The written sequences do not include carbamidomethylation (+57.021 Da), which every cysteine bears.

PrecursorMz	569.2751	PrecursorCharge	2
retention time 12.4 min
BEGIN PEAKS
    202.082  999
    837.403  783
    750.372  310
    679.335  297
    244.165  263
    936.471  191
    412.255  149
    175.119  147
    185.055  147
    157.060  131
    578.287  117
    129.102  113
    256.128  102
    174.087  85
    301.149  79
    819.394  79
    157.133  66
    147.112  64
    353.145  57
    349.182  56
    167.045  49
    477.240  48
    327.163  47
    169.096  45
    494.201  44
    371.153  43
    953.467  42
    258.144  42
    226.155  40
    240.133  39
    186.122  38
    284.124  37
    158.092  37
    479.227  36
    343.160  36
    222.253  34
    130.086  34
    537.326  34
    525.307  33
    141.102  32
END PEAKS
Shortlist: {"SNVSATTQSSR": "99%"}
Modified residues: none; Calculated mass: 1136.5422 Da; Precursor error: -5.7 ppm; Protein match: Serine-protein kinase ATM (Atm, Q62388); Protein positions: 80-90; Species: Mus musculus; Observed mass: 1136.536 Da; Residues whose order the peaks leave open: S1-N2
Fragment assignments:
BEGIN PEAKS
    202.082  999 "b2"
    837.403  783 "y8"
    750.372  310 "y7"
    679.335  297 "y6"
    244.165  263 "n/a"
    936.471  191 "y9"
    412.255  149 "n/a"
    175.119  147 "y1"
    185.055  147 "b2-NH3"
    157.060  131 "n/a"
    578.287  117 "y5"
    129.102  113 "n/a"
    256.128  102 "n/a"
    174.087  85 "a2"
    301.149  79 "b3"
    819.394  79 "y8-H2O"
    157.133  66 "n/a"
    147.112  64 "n/a"
    353.145  57 "n/a"
    349.182  56 "y3"
    167.045  49 "n/a"
    477.240  48 "y4"
    327.163  47 "n/a"
    169.096  45 "n/a"
    494.201  44 "n/a"
    371.153  43 "b4-NH3"
    953.467  42 "n/a"
    258.144  42 "int VSA"
    226.155  40 "n/a"
    240.133  39 "int VSA-H2O"
    186.122  38 "n/a"
    284.124  37 "b3-NH3"
    158.092  37 "y1-NH3"
    479.227  36 "n/a"
    343.160  36 "n/a"
    222.253  34 "n/a"
    130.086  34 "n/a"
    537.326  34 "n/a"
    525.307  33 "n/a"
    141.102  32 "n/a"
END PEAKS

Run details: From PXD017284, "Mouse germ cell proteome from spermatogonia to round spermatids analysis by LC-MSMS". Origin (species): Mus musculus. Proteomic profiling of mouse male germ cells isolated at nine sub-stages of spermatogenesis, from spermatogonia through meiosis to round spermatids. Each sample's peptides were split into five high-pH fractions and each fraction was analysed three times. Sample conditions: material: male germ cells; fraction: fraction 1. Protein digestion was performed with trypsin. Recorded with HCD fragmentation (instrument: Q Exactive HF).